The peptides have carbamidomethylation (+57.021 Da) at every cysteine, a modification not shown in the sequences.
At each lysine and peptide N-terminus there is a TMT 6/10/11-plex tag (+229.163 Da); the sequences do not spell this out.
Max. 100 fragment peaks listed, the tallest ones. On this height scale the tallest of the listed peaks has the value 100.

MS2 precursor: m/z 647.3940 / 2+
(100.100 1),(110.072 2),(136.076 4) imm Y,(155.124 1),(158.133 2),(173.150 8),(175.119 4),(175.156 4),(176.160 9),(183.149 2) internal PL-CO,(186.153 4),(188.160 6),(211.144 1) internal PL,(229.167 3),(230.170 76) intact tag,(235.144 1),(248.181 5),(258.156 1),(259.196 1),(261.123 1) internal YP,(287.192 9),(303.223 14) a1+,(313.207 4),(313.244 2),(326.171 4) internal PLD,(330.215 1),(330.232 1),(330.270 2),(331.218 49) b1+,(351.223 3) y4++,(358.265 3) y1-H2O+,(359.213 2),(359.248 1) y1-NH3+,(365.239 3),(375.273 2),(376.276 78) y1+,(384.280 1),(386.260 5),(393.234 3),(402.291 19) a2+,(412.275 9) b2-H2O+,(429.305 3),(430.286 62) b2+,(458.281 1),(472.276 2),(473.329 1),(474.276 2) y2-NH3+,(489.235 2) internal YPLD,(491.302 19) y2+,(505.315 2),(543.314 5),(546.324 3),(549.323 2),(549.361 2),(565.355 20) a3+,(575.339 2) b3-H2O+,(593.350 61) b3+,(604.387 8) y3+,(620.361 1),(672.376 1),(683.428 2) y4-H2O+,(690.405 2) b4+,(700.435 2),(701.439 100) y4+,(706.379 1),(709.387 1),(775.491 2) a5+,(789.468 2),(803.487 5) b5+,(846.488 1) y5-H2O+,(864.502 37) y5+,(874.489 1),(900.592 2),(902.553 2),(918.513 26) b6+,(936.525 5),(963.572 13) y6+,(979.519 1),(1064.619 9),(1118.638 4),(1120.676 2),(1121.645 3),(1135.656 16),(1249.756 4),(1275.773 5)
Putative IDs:
* TVYPLDK 99%
PTMs: only the fixed ones; Chemical formula: C55[13C]8H102N10[15N]2O16; Calculated mass: 1292.7746 Da; Precursor error: -0.9 ppm; Matched intensity: 79%; Neutral mass: 1292.773 Da

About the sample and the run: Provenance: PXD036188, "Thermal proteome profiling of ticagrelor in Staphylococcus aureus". Organism: Staphylococcus aureus. Sample details: tmt mix: ticagrelor doses and temperatures (2D thermal proteome profiling). Digestion protease: trypsin. The measurements were made on Q Exactive.